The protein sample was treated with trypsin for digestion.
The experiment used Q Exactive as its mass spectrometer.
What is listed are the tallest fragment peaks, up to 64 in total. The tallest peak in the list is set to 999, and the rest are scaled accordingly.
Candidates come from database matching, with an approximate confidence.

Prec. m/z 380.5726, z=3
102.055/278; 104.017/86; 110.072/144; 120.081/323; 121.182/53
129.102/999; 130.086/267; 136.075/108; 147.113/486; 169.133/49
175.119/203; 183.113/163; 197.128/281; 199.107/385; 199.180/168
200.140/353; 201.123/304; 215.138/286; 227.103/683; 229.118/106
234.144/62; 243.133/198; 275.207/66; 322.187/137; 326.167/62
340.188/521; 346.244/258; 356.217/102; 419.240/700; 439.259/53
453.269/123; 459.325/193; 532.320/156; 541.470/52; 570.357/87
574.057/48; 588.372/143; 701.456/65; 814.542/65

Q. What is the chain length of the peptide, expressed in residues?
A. It has 10 residues.

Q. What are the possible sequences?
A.
* VPELIEIAKK (high, 99%)

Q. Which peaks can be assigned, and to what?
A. 147.113 (y1); 275.207 (y2); 346.244 (y3); 459.325 (y4); 588.372 (y5); 701.456 (y6); 814.542 (y7); 197.128 (b2); 326.167 (b3); 439.259 (b4); 129.102 (y1-H2O); 130.086 (y1-NH3); 570.357 (y5-H2O); 169.133 (a2); 340.188 (PEL internal); 356.217 (ELI internal); 453.269 (PELI internal); 102.055 (immonium E)

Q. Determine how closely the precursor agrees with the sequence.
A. Calc. m/z 380.5727, error -0.2 ppm.

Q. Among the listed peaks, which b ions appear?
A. b2, b3 and b4.

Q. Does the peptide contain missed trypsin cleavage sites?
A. Missed sites: 1, after K9.

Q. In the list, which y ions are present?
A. y1, y2, y3, y4, y5, y6 and y7.